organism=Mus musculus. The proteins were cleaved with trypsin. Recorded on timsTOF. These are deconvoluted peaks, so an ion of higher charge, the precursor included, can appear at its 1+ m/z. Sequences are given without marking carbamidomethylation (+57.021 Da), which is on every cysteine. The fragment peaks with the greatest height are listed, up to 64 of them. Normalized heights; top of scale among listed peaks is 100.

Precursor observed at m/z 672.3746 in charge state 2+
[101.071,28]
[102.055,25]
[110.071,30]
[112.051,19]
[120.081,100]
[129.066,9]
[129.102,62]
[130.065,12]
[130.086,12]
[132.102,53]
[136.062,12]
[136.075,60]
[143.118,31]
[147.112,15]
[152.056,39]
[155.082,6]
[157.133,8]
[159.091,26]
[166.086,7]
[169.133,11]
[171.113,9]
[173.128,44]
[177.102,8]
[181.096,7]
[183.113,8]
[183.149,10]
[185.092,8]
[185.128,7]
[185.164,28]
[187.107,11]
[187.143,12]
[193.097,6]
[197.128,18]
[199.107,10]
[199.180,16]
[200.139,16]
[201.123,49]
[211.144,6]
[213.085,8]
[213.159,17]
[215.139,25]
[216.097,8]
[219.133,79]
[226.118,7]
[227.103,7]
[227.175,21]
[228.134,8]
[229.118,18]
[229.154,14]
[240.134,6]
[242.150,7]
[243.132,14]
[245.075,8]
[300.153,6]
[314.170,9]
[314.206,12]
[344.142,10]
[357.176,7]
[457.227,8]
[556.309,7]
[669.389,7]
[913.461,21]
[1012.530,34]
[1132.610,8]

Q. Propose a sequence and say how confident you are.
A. AKNEILDEVISL (high)

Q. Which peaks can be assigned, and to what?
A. y1 (132.102) | y2 (219.133) | b2 (200.139) | b5 (556.309) | b6 (669.389) | b8 (913.461) | b9 (1012.530) | y2-H2O (201.123) | y3-H2O (314.206) | b2-NH3 (183.113) | int(NEI) (357.176) | int(LDEV) (457.227) | imm. E (102.055)

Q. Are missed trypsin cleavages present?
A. After K2; 1 in total.